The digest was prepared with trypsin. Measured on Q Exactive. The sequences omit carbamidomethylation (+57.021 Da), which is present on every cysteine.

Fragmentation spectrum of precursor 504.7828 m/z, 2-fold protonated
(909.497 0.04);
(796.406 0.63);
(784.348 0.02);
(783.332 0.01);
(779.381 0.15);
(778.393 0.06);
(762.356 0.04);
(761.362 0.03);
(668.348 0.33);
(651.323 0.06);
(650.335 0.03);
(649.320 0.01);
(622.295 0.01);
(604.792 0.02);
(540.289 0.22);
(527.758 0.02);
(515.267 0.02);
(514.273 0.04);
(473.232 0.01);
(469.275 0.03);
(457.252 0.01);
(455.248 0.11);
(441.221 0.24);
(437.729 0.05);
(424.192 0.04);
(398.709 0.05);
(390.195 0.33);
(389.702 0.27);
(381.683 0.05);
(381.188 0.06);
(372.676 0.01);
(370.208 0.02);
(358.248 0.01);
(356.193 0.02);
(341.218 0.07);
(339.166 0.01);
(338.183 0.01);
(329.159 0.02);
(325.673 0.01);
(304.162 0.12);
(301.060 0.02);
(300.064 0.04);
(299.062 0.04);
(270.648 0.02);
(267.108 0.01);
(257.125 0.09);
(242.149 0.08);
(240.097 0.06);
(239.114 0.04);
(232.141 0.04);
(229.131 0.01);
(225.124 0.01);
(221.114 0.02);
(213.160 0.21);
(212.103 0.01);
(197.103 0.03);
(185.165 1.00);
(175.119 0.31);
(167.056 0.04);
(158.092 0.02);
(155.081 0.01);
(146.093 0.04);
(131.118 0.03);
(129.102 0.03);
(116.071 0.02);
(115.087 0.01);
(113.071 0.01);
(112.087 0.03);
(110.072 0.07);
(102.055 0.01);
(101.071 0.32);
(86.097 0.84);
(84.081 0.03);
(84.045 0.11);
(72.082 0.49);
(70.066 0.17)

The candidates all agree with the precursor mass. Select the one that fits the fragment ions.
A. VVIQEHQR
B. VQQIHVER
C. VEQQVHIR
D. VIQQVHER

D, that is, VIQQVHER. Looking at matched b and y ions, we get 3 for A, 8 for B, 3 for C and 13 for D.

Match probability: 0.99
Assigned peaks:
* 175.119 = y1
* 304.162 = y2
* 441.221 = y3
* 540.289 = y4
* 270.648 = y4^2
* 668.348 = y5
* 796.406 = y6
* 398.709 = y6^2
* 909.497 = y7
* 455.248 = y7^2
* 213.160 = b2
* 341.218 = b3
* 469.275 = b4
* 158.092 = y1-NH3
* 424.192 = y3-NH3
* 650.335 = y5-H2O
* 651.323 = y5-NH3
* 325.673 = y5-H2O^2
* 778.393 = y6-H2O
* 779.381 = y6-NH3
* 389.702 = y6-H2O^2
* 390.195 = y6-NH3^2
* 185.165 = a2
* 229.131 = QQ-CO internal
* 239.114 = HE-CO internal
* 242.149 = IQ internal
* 257.125 = QQ internal
* 267.108 = HE internal
* 356.193 = QQV internal
* 370.208 = IQQ internal
* 72.082 = Imm-V
* 84.045 = Imm-E-H2O
* 86.097 = Imm-L/I
* 101.071 = Imm-Q
* 102.055 = Imm-E
* 110.072 = Imm-H
* 112.087 = Imm-R-NH3